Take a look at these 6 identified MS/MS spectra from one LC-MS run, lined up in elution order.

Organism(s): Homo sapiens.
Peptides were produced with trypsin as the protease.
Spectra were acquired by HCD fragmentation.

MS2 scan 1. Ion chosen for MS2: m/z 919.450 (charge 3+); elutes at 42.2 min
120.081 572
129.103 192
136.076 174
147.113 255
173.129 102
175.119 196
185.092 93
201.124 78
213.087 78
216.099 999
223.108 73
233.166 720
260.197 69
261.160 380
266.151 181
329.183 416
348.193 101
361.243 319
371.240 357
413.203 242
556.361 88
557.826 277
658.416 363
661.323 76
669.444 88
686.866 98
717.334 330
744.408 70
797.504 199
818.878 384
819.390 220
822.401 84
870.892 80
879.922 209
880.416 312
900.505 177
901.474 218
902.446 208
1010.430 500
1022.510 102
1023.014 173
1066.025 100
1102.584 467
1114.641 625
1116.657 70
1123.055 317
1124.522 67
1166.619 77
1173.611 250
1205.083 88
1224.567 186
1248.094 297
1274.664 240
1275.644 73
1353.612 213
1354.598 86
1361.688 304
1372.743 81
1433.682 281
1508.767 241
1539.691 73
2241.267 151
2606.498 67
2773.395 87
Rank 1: FLSYNSGNEEELSGNPGYQLGKPVR at M+1 [good]
Modifications: none; Chemical formula: C121H183N33O41; Observed mass: 2755.328 Da (M+1 peak)
Explained peaks: imm F (120.081), imm Y (136.076), y1 (175.119), a2 (233.166), b2 (261.160), b3 (348.193), y3 (371.240), y5 (556.361), y10²⁺ (557.826), y6 (669.444), y13²⁺ (686.866), y7 (797.504), y19²⁺ (1022.510), y19²⁺ M+1 (1023.014), y20²⁺ (1066.025), y10 (1114.641), y21²⁺ (1123.055), y23²⁺ (1248.094), y13 (1372.743)

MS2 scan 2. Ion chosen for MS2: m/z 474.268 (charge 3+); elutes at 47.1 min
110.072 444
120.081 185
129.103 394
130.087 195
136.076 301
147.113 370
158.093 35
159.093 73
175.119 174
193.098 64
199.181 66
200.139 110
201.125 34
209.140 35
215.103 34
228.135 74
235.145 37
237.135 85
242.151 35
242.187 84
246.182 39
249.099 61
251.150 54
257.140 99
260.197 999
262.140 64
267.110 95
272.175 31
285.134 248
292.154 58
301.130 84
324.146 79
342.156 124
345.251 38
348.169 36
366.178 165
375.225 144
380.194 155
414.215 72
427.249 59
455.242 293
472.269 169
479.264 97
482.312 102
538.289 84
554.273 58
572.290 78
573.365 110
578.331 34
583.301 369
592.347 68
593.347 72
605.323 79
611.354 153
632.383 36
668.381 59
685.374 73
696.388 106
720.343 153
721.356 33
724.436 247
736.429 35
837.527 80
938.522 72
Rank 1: HFGLQILEHVVK at M+1 [good]
Modifications: none; Chemical formula: C67H106N18O16; Observed mass: 1419.782 Da (M+1 peak)
Explained peaks: imm H (110.072), imm F (120.081), y1-H2O (129.103), y1-NH3 (130.087), y1 (147.113), int. HV-CO (209.140), int. HV (237.135), int. LQ (242.151), y2 (246.182), int. EH-H2O (249.099), a2 (257.140), int. EH (267.110), b2 (285.134), b5²⁺ (292.154), b3-H2O (324.146), b3 (342.156), y3 (345.251), int. EHV-H2O (348.169), int. EHV (366.178), int. LEH (380.194), a4 (427.249), b4 (455.242), int. LEHV (479.264), y4 (482.312), b9²⁺ (538.289), b5 (583.301), y5-H2O (593.347), y5 (611.354), b6 (696.388), y6 (724.436), y7 (837.527), b8 (938.522)

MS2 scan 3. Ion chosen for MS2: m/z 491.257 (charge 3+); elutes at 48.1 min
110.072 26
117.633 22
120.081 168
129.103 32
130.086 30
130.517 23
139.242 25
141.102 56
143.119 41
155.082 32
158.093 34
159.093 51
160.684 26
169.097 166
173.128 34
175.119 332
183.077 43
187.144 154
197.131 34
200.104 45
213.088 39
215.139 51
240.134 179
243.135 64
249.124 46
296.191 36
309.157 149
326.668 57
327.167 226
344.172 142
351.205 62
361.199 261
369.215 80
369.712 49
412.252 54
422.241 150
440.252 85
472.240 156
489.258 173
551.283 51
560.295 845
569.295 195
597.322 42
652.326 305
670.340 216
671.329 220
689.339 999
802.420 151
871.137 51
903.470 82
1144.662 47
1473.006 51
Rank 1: PAASLETLEAQWR [firm]
Modifications: none; Chemical formula: C65H102N18O21; Observed mass: 1470.749 Da
Explained peaks: a2 (141.102), y1-NH3 (158.093), imm W (159.093), b2 (169.097), y1 (175.119), int. TL-CO (187.144), int. TL-H2O (197.131), int. AQ (200.104), int. TL (215.139), b3 (240.134), int. LE (243.135), b4-H2O (309.157), b4 (327.167), y2-NH3 (344.172), y2 (361.199), b5-H2O (422.241), b5 (440.252), y3 (489.258), b6-H2O (551.283), y4 (560.295), b6 (569.295), b7 (670.340), y5-H2O (671.329), y5 (689.339), y6 (802.420), y7 (903.470)

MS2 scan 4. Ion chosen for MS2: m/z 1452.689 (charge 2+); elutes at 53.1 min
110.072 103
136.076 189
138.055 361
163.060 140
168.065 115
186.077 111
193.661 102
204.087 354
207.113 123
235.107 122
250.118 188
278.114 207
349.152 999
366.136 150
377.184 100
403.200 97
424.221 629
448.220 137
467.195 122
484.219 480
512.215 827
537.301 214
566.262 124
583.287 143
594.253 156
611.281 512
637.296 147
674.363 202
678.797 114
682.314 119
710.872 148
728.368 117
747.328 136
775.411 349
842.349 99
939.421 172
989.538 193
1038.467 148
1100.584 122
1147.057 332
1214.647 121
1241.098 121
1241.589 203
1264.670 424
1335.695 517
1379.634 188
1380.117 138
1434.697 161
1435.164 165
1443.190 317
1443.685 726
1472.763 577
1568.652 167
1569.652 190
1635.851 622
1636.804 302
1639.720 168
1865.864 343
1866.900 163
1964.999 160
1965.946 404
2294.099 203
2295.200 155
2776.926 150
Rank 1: AYNYVAQEVDDYHAFQTLTHIYNK at M+1 [good]
Modifications: none; Chemical formula: C133H187N33O41; Observed mass: 2903.363 Da (M+1 peak)
Explained peaks: imm H (110.072), imm Y (136.076), a2 (207.113), b2 (235.107), int. YN-CO (250.118), int. YN (278.114), b3 (349.152), int. NYV (377.184), y3 (424.221), int. NYVA (448.220), a4 (484.219), b4 (512.215), y4 (537.301), a5 (583.287), b5-NH3 (594.253), b5 (611.281), y5 (674.363), b6 (682.314), y12-NH3²⁺ (728.368), y6 (775.411), b8 (939.421), y8 (989.538), y9-NH3 (1100.584), y19²⁺ (1147.057), y10 (1264.670), y11 (1335.695), precursor-H2O²⁺ (1443.190), precursor-NH3²⁺ (1443.685), y12 (1472.763), b13 (1568.652), b13 M+1 (1569.652), y13 (1635.851), b14 (1639.720), y15 (1865.864)

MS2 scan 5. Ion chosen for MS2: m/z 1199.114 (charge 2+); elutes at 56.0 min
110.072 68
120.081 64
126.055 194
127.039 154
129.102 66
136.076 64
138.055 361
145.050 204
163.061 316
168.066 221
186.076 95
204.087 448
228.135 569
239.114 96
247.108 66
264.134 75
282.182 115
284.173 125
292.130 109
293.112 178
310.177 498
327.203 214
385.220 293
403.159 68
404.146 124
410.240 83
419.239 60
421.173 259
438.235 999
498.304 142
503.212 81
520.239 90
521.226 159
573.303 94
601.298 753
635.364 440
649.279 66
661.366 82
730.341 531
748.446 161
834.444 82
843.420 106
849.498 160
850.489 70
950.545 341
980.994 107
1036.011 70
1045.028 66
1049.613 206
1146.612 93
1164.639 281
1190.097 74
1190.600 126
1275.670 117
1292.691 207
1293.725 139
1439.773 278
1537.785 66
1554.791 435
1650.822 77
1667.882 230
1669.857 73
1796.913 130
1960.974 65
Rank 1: (-17.03)-QVVQYEIDFQDVTTLHITHK [firm]
Modifications: cyclisation to pyroglutamate on the N-terminus; Chemical formula: C109H165N27O34; Observed mass: 2396.213 Da
Explained peaks: imm H (110.072), imm F (120.081), y1-H2O (129.102), imm Y (136.076), int. VQ (228.135), int. TH (239.114), int. QY-CO (264.134), a3 (282.182), y2 (284.173), int. QY (292.130), int. YE (293.112), b3 (310.177), int. VVQ (327.203), y3 (385.220), int. QYE-H2O (403.159), a4 (410.240), int. QYE (421.173), b4 (438.235), y4 (498.304), int. VQYE (520.239), int. YEID (521.226), a5 (573.303), b5 (601.298), y5 (635.364), b6 (730.341), y6 (748.446), y14²⁺ (834.444), b7 (843.420), y7 (849.498), y8 (950.545), y17-NH3²⁺ (1036.011), y9 (1049.613), y10 (1164.639), precursor-H2O²⁺ (1190.097), precursor-NH3²⁺ (1190.600), y11-NH3 (1275.670), y11 (1292.691), y12 (1439.773), y13 (1554.791), y14 (1667.882), y15 (1796.913)

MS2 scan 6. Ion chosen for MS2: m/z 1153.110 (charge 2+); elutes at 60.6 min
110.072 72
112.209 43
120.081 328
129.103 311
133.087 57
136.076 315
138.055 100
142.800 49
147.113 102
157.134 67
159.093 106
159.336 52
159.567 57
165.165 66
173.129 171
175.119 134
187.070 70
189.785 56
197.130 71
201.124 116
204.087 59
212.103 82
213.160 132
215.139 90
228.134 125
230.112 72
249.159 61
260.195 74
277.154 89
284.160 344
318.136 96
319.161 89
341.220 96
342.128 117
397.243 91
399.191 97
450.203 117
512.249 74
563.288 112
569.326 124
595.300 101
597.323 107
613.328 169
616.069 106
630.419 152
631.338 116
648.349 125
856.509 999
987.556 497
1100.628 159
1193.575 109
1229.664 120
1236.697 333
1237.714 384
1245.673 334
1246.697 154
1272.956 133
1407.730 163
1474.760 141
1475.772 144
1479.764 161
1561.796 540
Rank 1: LTSLTN(+0.98)ISNMEIMPEGSLLIK [firm]
Modifications: deamidation on N6; Chemical formula: C100H173N23O34S2; Observed mass: 2304.205 Da
Explained peaks: y1-H2O (129.103), y1 (147.113), b2-H2O (197.130), b2 (215.139), y2 (260.195), b3-H2O (284.160), b4-H2O (397.243), int. PEGSLL (597.323), b6-H2O (613.328), y6 (630.419), b6 (631.338), y8 (856.509), y9 (987.556), y10 (1100.628), y11 (1229.664), y13 (1474.760), y13 M+1 (1475.772), y14 (1561.796)